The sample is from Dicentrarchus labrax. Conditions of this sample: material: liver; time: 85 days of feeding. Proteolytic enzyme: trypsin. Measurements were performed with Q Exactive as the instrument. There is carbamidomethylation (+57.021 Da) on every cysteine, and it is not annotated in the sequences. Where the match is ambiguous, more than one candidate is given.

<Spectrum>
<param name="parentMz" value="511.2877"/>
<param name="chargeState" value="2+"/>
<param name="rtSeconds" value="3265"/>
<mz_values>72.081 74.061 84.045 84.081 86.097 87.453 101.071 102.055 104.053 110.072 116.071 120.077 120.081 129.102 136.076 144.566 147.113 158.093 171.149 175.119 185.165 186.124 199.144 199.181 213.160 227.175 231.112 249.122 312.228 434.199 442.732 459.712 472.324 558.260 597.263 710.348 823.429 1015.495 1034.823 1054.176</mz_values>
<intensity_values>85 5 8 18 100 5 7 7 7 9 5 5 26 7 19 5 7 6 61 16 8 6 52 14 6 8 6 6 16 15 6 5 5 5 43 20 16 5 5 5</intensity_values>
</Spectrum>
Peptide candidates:
#1 VVILYSGDR (firm, 99%)
Theoretical neutral mass: 1020.5604 Da
Cleavages seen: 5 of 8
Protein's organism: Dicentrarchus labrax
Measured neutral mass: 1020.561 Da
Order not fixed by the main ion series: S6-D8
Peak assignments: {"immonium L/I": 86.097, "immonium V": 72.081, "a2": 171.149, "b2": 199.144, "y5": 597.263, "y6": 710.348, "immonium Y": 136.076, "b3": 312.228, "y7": 823.429, "y1": 175.119, "y4": 434.199, "internal-IL-CO": 199.181, "internal-IL": 227.175, "internal-VI-CO": 185.165, "internal-VI": 213.160, "y1-NH3": 158.093}